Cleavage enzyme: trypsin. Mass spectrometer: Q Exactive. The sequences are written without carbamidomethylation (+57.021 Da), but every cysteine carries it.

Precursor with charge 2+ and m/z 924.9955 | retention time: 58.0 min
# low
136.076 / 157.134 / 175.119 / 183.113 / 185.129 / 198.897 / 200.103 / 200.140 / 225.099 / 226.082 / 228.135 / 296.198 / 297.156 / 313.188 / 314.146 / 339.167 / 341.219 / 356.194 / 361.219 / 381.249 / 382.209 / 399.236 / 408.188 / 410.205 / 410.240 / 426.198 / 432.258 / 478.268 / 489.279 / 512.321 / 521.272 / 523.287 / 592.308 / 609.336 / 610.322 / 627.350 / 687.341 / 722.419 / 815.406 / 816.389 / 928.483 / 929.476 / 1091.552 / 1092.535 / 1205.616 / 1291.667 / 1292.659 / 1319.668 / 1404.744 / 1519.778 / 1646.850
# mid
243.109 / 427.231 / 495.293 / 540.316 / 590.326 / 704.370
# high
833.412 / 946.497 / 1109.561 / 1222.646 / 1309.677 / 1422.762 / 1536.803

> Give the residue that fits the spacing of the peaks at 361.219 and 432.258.
A residue mass of 71.037, that of alanine (A), matches the observed gap of 71.039.

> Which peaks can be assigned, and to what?
mz,ion
175.119,y1 +R
361.219,y3 +SV
432.258,y4 +A
489.279,y5 +G
590.326,y6 +T
704.370,y7 +N
833.412,y8 +E
946.497,y9 +L
1109.561,y10 +Y
1222.646,y11 +L
1309.677,y12 +S
1422.762,y13 +L
1536.803,y14 +N
185.129,b2 +LA
313.188,b3 +Q
427.231,b4 +N
540.316,b5 +L
627.350,b6 +S
687.341,y7-NH3
815.406,y8-H2O
816.389,y8-NH3
928.483,y9-H2O
929.476,y9-NH3
1091.552,y10-H2O
1092.535,y10-NH3
1205.616,y11-NH3
1291.667,y12-H2O
1292.659,y12-NH3
1404.744,y13-H2O
1519.778,y14-NH3
1646.850,y15-H2O
410.205,b4-NH3
523.287,b5-NH3
609.336,b6-H2O
610.322,b6-NH3
722.419,b7-H2O
157.134,a2
399.236,a4
512.321,a5
200.103,int. AQ
200.140,int. NL-CO
228.135,int. NL
243.109,int. QN
314.146,int. AQN
356.194,int. QNL
136.076,imm. Y

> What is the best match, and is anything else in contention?
LAQNLSLYLENTGASVR
Confidence in the match: confident, 99%
Other contenders: none found

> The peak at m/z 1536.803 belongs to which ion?
Ion: y14. m/z: 1536.803. Corresponds to the last 14 residues (NLSLYLENTGASVR), charge 1+.

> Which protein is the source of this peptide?
Probable tRNA sulfurtransferase (thiI, A0A0B7H0W8, Treponema phagedenis), residues 28 to 44.